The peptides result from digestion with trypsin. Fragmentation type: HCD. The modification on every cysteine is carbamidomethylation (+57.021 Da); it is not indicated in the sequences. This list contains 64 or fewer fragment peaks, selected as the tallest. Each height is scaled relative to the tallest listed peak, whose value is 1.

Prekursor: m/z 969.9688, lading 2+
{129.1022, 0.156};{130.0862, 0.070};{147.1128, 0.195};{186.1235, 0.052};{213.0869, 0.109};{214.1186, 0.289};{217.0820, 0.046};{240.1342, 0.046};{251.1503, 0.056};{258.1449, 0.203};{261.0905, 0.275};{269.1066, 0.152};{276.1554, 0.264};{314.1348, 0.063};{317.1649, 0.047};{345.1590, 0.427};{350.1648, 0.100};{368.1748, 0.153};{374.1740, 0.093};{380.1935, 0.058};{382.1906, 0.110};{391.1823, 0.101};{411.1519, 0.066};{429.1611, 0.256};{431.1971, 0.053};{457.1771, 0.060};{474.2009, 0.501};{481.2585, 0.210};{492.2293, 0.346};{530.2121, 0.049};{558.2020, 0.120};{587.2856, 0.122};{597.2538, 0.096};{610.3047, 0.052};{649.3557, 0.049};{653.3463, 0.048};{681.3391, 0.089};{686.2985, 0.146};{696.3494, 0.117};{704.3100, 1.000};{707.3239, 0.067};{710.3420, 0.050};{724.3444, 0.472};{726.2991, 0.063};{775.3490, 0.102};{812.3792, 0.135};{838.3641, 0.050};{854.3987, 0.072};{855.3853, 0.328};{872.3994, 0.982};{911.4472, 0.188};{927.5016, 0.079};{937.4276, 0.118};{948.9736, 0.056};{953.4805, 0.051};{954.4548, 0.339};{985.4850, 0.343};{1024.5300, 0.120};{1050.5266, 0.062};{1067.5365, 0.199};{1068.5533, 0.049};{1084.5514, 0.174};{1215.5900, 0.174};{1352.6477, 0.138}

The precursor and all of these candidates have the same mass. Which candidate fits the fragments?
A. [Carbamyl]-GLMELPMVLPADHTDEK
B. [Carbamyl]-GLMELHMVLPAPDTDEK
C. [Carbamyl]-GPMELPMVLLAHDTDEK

B, i.e. [Carbamyl]-GLMELHMVLPAPDTDEK.

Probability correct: 0.99
Labelled peaks: [(129.10, "y1-H2O"), (130.09, "y1-NH3"), (147.11, "y1"), (186.12, "a2"), (213.09, "internal PD"), (214.12, "b2"), (217.08, "internal DT"), (251.15, "internal LH"), (258.14, "y2-H2O"), (261.09, "internal ME"), (269.11, "internal HM"), (276.16, "y2"), (314.13, "internal PDT"), (317.16, "a3"), (345.16, "b3"), (368.17, "internal HMV"), (374.17, "internal LME"), (380.19, "internal ELH"), (382.19, "internal LHM"), (391.18, "y3"), (429.16, "internal PDTD"), (474.20, "b4"), (481.26, "internal LHMV"), (492.23, "y4"), (558.20, "internal PDTDE"), (587.29, "b5"), (597.25, "internal PAPDTD"), (686.30, "y6-H2O"), (696.35, "a6"), (704.31, "y6"), (724.34, "b6"), (775.35, "y7"), (855.39, "b7"), (872.40, "y8"), (911.45, "y16-NH3++"), (954.45, "b8"), (985.49, "y9"), (1067.54, "b9"), (1084.55, "y10"), (1215.59, "y11"), (1352.65, "y12")]